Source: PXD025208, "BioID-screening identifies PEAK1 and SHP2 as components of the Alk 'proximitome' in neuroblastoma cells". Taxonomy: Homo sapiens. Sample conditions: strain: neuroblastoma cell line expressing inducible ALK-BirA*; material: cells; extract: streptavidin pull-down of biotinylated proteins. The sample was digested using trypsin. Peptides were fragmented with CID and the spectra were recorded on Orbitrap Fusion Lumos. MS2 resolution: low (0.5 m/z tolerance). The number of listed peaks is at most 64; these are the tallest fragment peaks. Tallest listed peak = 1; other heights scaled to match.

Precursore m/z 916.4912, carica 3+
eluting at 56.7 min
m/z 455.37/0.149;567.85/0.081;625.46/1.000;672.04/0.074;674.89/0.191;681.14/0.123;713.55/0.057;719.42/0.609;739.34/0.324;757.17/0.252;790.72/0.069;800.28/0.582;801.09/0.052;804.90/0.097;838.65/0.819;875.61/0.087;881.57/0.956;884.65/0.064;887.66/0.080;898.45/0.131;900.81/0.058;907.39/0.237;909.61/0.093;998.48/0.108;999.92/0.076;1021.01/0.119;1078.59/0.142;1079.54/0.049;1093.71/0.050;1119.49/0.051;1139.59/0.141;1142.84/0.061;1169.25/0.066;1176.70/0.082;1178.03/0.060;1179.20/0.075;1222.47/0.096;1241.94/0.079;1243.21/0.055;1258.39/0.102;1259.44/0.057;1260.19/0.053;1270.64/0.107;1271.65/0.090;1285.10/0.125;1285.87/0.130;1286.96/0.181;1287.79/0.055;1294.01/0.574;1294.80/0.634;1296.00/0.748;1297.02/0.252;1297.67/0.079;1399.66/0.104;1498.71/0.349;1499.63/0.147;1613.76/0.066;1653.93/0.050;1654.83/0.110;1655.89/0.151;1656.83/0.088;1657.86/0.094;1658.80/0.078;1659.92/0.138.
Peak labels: y7 at 1139.59; y8 +M at 1270.64; y9 +E at 1399.66; y10 +V at 1498.71; y11 +D at 1613.76; b2 +(tmtpro)-TK(tmtpro) at 838.65; b3 +A at 909.61; b3²⁺ at 455.37; b5²⁺ +PQ at 567.85; b6²⁺ +D at 625.46; b7²⁺ +V at 674.89; b8²⁺ +E at 739.34; b9²⁺ +M at 804.90; b10²⁺ +K(tmtpro) at 1021.01; b10³⁺ at 681.14; b11²⁺ +D at 1078.59; b11³⁺ at 719.42; b12³⁺ +L at 757.17; b13³⁺ +E at 800.28; a3 at 881.57; y8 iso1 at 1271.65; y10 iso1 at 1499.63
Sequence: (tmtpro)-TK(tmtpro)APQDVEMK(tmtpro)DLEDES [99%]
Calculated monoisotopic mass: 2746.4517 Da; Precursor error: +0.0 ppm; Share of listed intensity explained: 54%; Residues whose order the peaks leave open: T1-K2, P4-Q5, D14-S16